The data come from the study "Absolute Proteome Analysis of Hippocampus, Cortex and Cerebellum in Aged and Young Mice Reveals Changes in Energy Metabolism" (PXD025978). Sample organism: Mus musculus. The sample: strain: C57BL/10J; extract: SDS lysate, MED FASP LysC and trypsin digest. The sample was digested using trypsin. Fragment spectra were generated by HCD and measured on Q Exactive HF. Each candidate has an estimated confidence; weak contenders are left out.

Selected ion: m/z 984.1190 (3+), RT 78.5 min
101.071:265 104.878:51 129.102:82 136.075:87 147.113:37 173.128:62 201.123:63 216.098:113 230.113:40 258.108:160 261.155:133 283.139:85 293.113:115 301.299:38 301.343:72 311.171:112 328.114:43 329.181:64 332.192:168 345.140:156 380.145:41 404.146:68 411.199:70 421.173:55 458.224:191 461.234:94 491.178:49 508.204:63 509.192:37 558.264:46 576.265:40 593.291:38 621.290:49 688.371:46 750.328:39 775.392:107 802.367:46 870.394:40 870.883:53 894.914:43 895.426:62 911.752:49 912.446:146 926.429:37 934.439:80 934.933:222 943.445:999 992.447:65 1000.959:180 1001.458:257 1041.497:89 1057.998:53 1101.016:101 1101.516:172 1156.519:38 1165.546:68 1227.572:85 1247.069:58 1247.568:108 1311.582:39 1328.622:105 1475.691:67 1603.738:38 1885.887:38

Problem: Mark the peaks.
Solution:
147.113: y1
261.155: y2
332.192: y3
461.234: y4
688.371: y6
775.392: y7
912.446: y8
1041.497: y9
1227.572: y10
1328.622: y11
1603.738: y13
802.367: y13²⁺
894.914: y15²⁺
1885.887: y16
943.445: y16²⁺
1000.959: y17²⁺
1101.016: y19²⁺
1165.546: y20²⁺
1247.069: y21²⁺
1311.582: y22²⁺
201.123: b2
329.181: b3
458.224: b4
621.290: b5
750.328: b6
129.102: y1-H2O
895.426: y8-NH3
934.439: y16-H2O²⁺
934.933: y16-NH3²⁺
992.447: y17-NH3²⁺
1156.519: y20-H2O²⁺
311.171: b3-H2O
173.128: a2
593.291: a5
216.098: SQ internal
230.113: QE-CO internal
258.108: QE internal
283.139: PGQ internal
293.113: EY internal
345.140: SQE internal
380.145: YES internal
411.199: PGQQ internal
421.173: QEY internal
508.204: SQEY internal
558.264: PGQQF internal
101.071: immonium Q
136.075: immonium Y
1001.458: y17²⁺ 13C
1101.516: y19²⁺ 13C
1247.568: y21²⁺ 13C

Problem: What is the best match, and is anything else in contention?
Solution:
1. LSQEYESIDPGQQFTWEHSNLEANK, 99%

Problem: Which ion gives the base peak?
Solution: Peak m/z 943.445 -> y16²⁺: the last 16 residues (PGQQFTWEHSNLEANK), charge 2+.

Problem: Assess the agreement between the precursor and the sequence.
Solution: Calculated m/z 984.1212 implies an error of -2.2 ppm.

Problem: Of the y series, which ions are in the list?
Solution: y1, y2, y3, y4, y6, y7, y8, y9, y10, y11, y13, y15, y16, y17, y19, y20, y21 and y22.

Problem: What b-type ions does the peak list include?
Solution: b2, b3, b4, b5 and b6.